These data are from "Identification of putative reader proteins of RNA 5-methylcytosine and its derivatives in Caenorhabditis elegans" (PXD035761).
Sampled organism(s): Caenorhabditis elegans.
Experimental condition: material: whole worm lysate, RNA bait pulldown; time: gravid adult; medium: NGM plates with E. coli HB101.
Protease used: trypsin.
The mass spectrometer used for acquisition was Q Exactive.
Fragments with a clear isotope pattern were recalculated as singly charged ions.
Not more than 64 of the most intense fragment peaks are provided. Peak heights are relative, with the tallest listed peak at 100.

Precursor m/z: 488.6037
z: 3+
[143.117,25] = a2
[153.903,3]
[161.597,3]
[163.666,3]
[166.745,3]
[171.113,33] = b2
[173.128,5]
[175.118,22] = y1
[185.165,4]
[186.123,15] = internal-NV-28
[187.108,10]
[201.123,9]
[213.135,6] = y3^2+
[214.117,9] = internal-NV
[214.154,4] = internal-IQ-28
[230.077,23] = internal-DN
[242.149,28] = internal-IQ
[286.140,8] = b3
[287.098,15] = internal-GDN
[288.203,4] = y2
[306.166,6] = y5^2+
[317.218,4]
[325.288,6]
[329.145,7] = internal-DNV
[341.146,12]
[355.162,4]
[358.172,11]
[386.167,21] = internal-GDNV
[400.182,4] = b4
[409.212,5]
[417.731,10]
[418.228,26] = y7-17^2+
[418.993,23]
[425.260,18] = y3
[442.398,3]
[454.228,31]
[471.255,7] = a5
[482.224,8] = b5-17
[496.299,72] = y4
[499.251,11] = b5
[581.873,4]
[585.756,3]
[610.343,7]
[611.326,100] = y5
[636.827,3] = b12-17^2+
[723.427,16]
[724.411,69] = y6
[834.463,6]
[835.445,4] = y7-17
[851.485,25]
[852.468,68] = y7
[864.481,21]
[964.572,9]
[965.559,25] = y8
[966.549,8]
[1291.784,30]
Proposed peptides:
  LGDNVIQIN(+0.98)AHLR (99%)
PTMs: deamidation on N9
Precursor error: +0.0 ppm
Protein's organism: Caenorhabditis elegans
Neutral mass: 1462.789 Da
Stretches of unproven order: L1-G2